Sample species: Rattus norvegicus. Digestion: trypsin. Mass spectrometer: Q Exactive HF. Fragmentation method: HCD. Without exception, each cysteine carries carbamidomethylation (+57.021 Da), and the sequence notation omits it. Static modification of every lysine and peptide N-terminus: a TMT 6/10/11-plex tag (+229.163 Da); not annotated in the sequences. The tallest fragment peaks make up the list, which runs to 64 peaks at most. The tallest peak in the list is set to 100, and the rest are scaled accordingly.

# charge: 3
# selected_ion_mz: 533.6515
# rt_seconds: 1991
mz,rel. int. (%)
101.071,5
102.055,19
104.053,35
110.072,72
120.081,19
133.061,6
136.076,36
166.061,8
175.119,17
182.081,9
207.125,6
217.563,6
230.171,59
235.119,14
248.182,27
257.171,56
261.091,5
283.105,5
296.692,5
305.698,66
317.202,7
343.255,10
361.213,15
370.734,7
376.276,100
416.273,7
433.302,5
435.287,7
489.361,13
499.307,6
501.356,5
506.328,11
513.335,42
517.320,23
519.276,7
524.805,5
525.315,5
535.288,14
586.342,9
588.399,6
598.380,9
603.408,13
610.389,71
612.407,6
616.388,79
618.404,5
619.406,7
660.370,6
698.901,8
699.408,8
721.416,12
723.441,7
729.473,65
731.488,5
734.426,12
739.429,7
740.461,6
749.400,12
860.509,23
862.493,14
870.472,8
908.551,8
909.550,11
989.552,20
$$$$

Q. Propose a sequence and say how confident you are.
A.
1. SVTVIMEPHK [99%]

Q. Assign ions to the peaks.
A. {"y1": 376.276, "b4": 616.388, "imm(H)": 110.072, "y3": 610.389, "y3²⁺": 305.698, "b5": 729.473, "intact tag": 230.171, "y2²⁺": 257.171, "y2": 513.335, "imm(M)": 104.053, "b6": 860.509, "b3": 517.320, "b7": 989.552, "imm(E)": 102.055, "y4-H2O²⁺": 361.213, "PH internal": 235.119, "y4-H2O": 721.416, "b4-H2O": 598.380, "y5": 870.472, "y4": 739.429, "b2": 416.273, "b1": 317.202, "PH-CO internal": 207.125, "b3-H2O": 499.307, "ME internal": 261.091}

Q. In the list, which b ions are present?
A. b1, b2, b3, b4, b5, b6 and b7.

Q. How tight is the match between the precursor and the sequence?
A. The m/z calculates to 533.6495, so the error is +3.7 ppm.